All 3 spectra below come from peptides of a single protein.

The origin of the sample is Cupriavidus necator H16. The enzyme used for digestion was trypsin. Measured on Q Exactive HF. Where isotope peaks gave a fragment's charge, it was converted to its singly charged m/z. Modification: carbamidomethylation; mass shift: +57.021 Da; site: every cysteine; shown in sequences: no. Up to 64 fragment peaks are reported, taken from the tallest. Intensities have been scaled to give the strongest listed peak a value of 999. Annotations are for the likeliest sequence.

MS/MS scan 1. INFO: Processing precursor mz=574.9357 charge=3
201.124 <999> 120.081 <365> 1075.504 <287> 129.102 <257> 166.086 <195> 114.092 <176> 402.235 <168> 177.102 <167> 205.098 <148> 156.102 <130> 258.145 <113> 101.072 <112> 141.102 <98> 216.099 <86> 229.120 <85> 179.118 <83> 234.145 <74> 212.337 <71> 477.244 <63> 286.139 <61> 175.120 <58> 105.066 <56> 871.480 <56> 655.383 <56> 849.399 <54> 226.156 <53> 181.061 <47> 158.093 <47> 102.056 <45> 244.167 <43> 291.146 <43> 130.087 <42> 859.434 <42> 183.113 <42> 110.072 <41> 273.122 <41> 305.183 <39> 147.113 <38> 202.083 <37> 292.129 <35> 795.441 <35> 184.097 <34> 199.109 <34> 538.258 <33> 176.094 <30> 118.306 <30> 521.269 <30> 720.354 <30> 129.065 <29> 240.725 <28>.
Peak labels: 175.120 = y1 +R | 477.244 = y4 +SNT | 720.354 = y6 +KD | 849.399 = y7 +E | 1075.504 = y9 +PE | 538.258 = y9^2+ | 229.120 = b2 +DI | 286.139 = b3 +G | 158.093 = y1-NH3 | 201.124 = a2 | 258.145 = a3 | 177.102 = int(GF-CO) | 202.083 = int(SN) | 205.098 = int(GF) | 216.099 = int(SQ) | 292.129 = int(GFS) | 101.072 = Imm-Q | 102.056 = Imm-E | 120.081 = Imm-F
First choice: DIGFSQPEEKDSNTR
Probability: 99%

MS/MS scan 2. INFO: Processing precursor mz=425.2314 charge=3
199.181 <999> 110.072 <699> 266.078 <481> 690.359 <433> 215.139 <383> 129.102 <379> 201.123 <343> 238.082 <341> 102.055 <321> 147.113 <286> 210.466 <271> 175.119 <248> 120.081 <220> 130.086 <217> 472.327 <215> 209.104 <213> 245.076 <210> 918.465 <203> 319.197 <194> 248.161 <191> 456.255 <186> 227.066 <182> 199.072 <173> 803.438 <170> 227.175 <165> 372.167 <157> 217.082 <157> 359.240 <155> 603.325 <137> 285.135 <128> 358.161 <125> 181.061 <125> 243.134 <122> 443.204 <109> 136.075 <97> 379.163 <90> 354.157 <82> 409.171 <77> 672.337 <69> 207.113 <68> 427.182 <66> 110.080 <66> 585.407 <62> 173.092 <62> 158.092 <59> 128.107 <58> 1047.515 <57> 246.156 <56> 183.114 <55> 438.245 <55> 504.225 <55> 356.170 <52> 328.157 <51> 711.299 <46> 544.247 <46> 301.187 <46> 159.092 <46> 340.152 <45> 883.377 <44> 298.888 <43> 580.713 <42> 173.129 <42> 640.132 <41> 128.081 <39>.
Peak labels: 147.113 = y1 +K | 248.161 = y2 +T | 319.197 = y3 +A | 456.255 = y4 +H | 603.325 = y5 +F | 690.359 = y6 +S | 803.438 = y7 +L | 918.465 = y8 +D | 1047.515 = y9 +E | 227.175 = b2 +LL | 129.102 = y1-H2O | 130.086 = y1-NH3 | 301.187 = y3-H2O | 438.245 = y4-H2O | 672.337 = y6-H2O | 199.181 = a2 | 173.092 = int(AT) | 173.129 = int(LS-CO) | 183.114 = int(LS-H2O) | 201.123 = int(LS) | 209.104 = int(HA) | 215.139 = int(LE-CO) | 217.082 = int(ED-CO) | 227.066 = int(ED-H2O) | 243.134 = int(LE) | 245.076 = int(ED) | 285.135 = int(FH) | 340.152 = int(LED-H2O) | 354.157 = int(SFH-H2O) | 356.170 = int(FHA) | 358.161 = int(LED) | 372.167 = int(SFH) | 443.204 = int(SFHA) | 102.055 = Imm-E | 110.072 = Imm-H | 120.081 = Imm-F
First choice: LLEDLSFHATK
Probability: 99%

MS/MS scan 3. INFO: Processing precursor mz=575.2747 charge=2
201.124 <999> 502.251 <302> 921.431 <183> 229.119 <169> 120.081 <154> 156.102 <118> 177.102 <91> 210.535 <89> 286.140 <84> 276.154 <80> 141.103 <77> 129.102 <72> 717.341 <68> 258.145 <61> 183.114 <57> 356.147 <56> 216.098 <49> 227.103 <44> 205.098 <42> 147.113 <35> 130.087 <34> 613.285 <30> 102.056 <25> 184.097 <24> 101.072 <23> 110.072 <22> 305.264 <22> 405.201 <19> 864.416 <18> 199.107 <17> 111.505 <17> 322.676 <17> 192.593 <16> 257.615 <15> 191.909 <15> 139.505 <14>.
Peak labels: 147.113 = y1 +K | 276.154 = y2 +E | 405.201 = y3 +E | 502.251 = y4 +P | 717.341 = y6 +SQ | 864.416 = y7 +F | 921.431 = y8 +G | 229.119 = b2 +DI | 286.140 = b3 +G | 129.102 = y1-H2O | 130.087 = y1-NH3 | 613.285 = y5-NH3 | 201.124 = a2 | 258.145 = a3 | 177.102 = int(GF-CO) | 199.107 = int(PE-CO) | 205.098 = int(GF) | 216.098 = int(SQ) | 227.103 = int(PE) | 356.147 = int(PEE) | 101.072 = Imm-Q | 102.056 = Imm-E | 120.081 = Imm-F
First choice: DIGFSQPEEK
Probability: 99%

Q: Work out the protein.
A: ATP-dependent protease ATPase subunit HslU (hslU, Q0KF69).

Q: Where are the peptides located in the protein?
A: DIGFSQPEEK (142-151), DIGFSQPEEKDSNTR (142-156), LLEDLSFHATK (402-412).

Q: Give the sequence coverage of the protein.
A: The peptides cover 26 of the 443 residues, i.e. 6%.